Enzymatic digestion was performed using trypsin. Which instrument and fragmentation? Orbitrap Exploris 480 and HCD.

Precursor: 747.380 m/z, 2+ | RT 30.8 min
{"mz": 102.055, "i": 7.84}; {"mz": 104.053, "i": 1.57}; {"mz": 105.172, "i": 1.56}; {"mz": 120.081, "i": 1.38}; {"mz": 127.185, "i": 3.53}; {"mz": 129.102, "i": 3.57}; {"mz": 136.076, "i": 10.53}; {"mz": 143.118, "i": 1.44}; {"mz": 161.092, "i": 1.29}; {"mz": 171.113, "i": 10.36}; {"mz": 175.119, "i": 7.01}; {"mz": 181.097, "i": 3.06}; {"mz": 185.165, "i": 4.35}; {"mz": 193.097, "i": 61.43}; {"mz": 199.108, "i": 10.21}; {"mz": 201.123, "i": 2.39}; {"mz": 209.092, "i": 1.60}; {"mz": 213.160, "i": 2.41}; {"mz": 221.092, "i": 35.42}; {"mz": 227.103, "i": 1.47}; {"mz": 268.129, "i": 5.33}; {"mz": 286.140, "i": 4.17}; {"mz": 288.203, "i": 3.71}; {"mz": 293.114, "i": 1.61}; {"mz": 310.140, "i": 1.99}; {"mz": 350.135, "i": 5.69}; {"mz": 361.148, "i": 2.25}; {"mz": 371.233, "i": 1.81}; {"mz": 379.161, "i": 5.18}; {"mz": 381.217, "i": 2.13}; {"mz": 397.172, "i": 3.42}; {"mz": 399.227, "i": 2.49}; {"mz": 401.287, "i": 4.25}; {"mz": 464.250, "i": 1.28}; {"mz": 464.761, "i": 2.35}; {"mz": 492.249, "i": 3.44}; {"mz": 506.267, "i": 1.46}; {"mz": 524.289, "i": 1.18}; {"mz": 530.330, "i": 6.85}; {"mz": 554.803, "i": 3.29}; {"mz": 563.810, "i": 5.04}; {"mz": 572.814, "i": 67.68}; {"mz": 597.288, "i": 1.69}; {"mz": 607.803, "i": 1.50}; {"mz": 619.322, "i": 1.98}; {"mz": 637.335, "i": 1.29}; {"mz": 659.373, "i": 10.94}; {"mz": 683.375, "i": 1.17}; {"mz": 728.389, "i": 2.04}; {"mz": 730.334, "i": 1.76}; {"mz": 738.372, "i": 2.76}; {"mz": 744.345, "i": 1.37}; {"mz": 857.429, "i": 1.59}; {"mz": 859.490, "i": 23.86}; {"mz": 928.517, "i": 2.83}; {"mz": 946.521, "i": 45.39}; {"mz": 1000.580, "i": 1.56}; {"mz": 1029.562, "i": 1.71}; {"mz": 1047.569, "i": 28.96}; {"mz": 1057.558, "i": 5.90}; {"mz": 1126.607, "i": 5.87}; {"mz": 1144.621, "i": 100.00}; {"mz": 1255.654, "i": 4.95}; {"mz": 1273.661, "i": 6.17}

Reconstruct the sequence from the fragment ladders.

The 2+ precursor at m/z 747.380 corresponds to a neutral mass of 1492.745 Da.

y series, C-terminal end first, starting from the mass of water plus a proton (19.018):
y1 175.119: +156.101 = R
y2 288.203: +113.084 = L/I
y3 401.287: +113.084 = L/I
y4 530.330: +129.043 = E
y5 659.373: +129.043 = E
y7 859.490: +200.117 = a gap that could be L/I + S, or T + V
y8 946.521: +87.031 = S
y9 1047.569: +101.048 = T
y10 1144.621: +97.052 = P
y11 1273.661: +129.040 = E
From the last y ion up to MH+: 220.09 = a gap that could be G + Y

Starting from a proton (1.007), the b series reads from the N-terminus:
b2 221.092: +220.085 = a gap that could be G + Y
b3 350.135: +129.043 = E

So far the sequence reads <220.085>EPTS<200.117>EELLR, with masses in place of the unread parts. L stands for leucine or isoleucine, which have the same mass.

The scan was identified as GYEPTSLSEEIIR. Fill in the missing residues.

GY accounts for the 220.085 gap (calc. 220.085).
LS accounts for the 200.117 gap (calc. 200.116).
Total: 1492.741 Da calculated, 1492.745 Da from the precursor.

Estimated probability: 0.99
Fragment assignments:
y1 +R: 175.12
y2 +I: 288.20
y3 +I: 401.29
y4 +E: 530.33
y5 +E: 659.37
y7 +LS: 859.49
y8 +S: 946.52
y9 +T: 1047.57
y9 2+: 524.29
y10 +P: 1144.62
y10 2+: 572.81
y11 +E: 1273.66
y11 2+: 637.34
b2 +GY: 221.09
b3 +E: 350.14
y6-H2O: 728.39
y8-H2O: 928.52
y8-H2O 2+: 464.76
y9-H2O: 1029.56
y10-H2O: 1126.61
y10-H2O 2+: 563.81
y11-H2O: 1255.65
b7-H2O: 730.33
a2: 193.10
precursor-H2O 2+: 738.37
internal PT-CO: 171.11
internal PT-H2O: 181.10
internal PT: 199.11
internal SL: 201.12
internal EP-H2O: 209.09
internal EP: 227.10
internal PTS-H2O: 268.13
internal PTS: 286.14
internal YE: 293.11
internal PTSL: 399.23
imm E: 102.06
imm Y: 136.08